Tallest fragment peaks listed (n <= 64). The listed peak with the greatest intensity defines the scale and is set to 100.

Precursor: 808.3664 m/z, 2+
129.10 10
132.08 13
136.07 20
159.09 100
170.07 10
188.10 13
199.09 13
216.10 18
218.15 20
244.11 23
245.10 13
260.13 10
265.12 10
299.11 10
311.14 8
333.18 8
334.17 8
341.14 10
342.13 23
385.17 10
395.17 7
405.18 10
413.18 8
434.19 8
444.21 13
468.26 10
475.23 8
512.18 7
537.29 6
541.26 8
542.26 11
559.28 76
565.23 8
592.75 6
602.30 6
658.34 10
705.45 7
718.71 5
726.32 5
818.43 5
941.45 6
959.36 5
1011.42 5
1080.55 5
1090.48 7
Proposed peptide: YGWEYSATVPEDAK (confidence 90%)
Molecular formula: C74H102N16O25 | Error: -1.2 ppm | Intensity explained: 44% | Observed mass: 1614.718 Da | Residues the ladder does not order: Y1-T8, P10-E11, A13-K14
Fragment matches: 159.09 (imm W) | 559.28 (y5) | 136.07 (imm Y) | 218.15 (y2) | 444.21 (y4-H2O) | 129.10 (y1-H2O) | 658.34 (y6) | 333.18 (y3) | 541.26 (y5-H2O)

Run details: The sample is from Corynebacterium glutamicum ATCC 13032. Conditions of this sample: strain: ATCC 13032; genotype: wild type; material: cells; medium: glucose minimal medium; time: late exponential phase; treatment: regular iron; dose: 36 µM iron. Cleaved with trypsin. Data were collected on TripleTOF 6600.